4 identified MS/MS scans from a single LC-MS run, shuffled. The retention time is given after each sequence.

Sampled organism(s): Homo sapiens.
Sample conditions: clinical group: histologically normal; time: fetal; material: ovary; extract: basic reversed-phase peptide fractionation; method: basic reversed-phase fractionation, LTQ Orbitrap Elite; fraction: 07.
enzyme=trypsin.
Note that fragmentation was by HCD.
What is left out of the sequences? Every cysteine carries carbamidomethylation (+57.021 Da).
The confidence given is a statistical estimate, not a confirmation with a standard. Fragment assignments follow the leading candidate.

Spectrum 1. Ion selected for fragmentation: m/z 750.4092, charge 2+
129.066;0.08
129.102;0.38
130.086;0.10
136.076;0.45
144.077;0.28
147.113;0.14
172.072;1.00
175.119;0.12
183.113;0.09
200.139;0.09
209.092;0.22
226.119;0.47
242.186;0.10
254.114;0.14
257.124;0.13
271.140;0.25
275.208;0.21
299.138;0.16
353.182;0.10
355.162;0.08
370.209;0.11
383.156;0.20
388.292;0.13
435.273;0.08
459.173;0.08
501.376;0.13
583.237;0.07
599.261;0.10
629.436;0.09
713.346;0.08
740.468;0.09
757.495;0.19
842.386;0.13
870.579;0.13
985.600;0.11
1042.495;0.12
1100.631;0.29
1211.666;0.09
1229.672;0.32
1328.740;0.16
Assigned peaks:
147.113: y1 +K
275.208: y2 +K
388.292: y3 +L
501.376: y4 +L
629.436: y5 +Q
757.495: y6 +Q
870.579: y7 +I
985.600: y8 +D
1100.631: y9 +D
1229.672: y10 +E
1328.740: y11 +V
172.072: b1 +[Carbamyl]-Q
271.140: b2 +V
129.102: y1-H2O
130.086: y1-NH3
740.468: y6-NH3
1211.666: y10-H2O
254.114: b2-NH3
383.156: b3-NH3
144.077: a1
242.186: internal LK
257.124: internal QQ
370.209: internal IQQ
459.173: internal VEDD
Best candidate: [Carbamyl]-QVEDDIQQLLKK
Reliability: secure
tR = 66.1 min

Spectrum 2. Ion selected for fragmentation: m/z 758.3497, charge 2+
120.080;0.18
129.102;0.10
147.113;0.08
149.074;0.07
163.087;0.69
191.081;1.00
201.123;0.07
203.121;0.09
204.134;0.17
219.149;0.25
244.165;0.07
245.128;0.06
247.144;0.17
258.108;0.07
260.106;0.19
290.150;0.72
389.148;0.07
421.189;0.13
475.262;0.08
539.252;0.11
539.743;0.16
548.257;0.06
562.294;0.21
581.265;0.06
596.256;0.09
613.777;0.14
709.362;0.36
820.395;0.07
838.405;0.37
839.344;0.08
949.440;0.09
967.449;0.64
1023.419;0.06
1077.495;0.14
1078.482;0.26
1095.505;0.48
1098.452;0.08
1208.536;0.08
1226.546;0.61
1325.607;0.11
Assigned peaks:
147.113: y1 +K
204.134: y2 +G
475.262: y4 +RD
562.294: y5 +S
709.362: y6 +F
838.405: y7 +E
967.449: y8 +E
1095.505: y9 +Q
548.257: y9²⁺
1226.546: y10 +M
613.777: y10²⁺
1325.607: y11 +V
191.081: b1 +[Carbamyl]-F
290.150: b2 +V
421.189: b3 +M
129.102: y1-H2O
820.395: y7-H2O
949.440: y8-H2O
1077.495: y9-H2O
1078.482: y9-NH3
539.252: y9-H2O²⁺
539.743: y9-NH3²⁺
1208.536: y10-H2O
1023.419: b8-H2O
163.087: a1
258.108: internal QE
260.106: internal MQ
389.148: internal MQE
120.080: imm F
Best candidate: [Carbamyl]-FVMQEEFSRDGK
Reliability: secure
tR = 57.7 min

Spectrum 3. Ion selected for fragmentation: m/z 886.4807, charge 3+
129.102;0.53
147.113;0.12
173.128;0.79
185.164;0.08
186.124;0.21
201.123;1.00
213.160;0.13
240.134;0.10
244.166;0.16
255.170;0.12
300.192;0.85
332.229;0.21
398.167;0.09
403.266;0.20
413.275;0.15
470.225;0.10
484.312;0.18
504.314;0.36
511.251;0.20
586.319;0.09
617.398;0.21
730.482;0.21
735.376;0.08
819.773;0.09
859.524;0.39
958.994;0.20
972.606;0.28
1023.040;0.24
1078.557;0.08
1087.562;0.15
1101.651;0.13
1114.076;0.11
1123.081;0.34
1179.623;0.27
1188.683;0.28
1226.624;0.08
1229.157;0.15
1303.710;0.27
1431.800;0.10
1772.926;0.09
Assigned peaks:
147.113: y1 +K
332.229: y3 +GK
403.266: y4 +A
504.314: y5 +T
617.398: y6 +L
730.482: y7 +L
859.524: y8 +E
972.606: y9 +I
1101.651: y10 +E
1188.683: y11 +S
1303.710: y12 +D
1431.800: y13 +K
1772.926: y16 +PED
958.994: y18²⁺ +GS
1023.040: y19²⁺ +K
1087.562: y20²⁺ +E
1123.081: y21²⁺ +A
1179.623: y22²⁺ +L
1229.157: y23²⁺ +V
819.773: y23³⁺
201.123: b2 +SL
300.192: b3 +V
413.275: b4 +L
484.312: b5 +A
1226.624: b12
735.376: b14²⁺ +KD
129.102: y1-H2O
1078.557: y20-H2O²⁺
1114.076: y21-H2O²⁺
173.128: a2
185.164: internal LV-CO
186.124: internal KG
213.160: internal LV
470.225: internal PEDK
Best candidate: SLVLAEKGSPEDKDSEIELLTAGKK
Reliability: secure
tR = 49.5 min

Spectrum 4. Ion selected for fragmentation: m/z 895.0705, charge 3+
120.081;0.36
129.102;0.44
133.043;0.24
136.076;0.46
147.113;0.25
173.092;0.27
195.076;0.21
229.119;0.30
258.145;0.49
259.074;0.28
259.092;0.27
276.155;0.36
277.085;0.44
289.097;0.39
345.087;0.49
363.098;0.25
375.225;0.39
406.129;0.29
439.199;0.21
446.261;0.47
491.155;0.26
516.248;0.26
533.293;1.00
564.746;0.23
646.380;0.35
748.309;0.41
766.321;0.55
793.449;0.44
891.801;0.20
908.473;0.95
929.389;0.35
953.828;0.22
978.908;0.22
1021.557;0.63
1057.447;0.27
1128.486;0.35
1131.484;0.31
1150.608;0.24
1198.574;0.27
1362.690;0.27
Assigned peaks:
147.113: y1 +K
276.155: y2 +E
375.225: y3 +V
446.261: y4 +A
533.293: y5 +S
646.380: y6 +I
793.449: y7 +F
908.473: y8 +D
1021.557: y9 +L
1150.608: y10 +E
363.098: b3 +DSC
491.155: b4 +Q
766.321: b6 +KF
929.389: b7 +Y
1057.447: b8 +Q
1128.486: b9 +A
564.746: b9²⁺
129.102: y1-H2O
258.145: y2-H2O
1362.690: y12-CH4SO
345.087: b3-H2O
748.309: b6-H2O
229.119: internal LD
259.074: internal EM[Oxidation]-H2O
259.092: internal EE
277.085: internal EM[Oxidation]
289.097: internal CQ
406.129: internal EM[Oxidation]E
439.199: internal FYQ
120.081: imm F
133.043: imm C(cam)
136.076: imm Y
Best candidate: DSCQKFYQAEM[Oxidation]EELDFISAVEK
Reliability: secure
tR = 69.8 min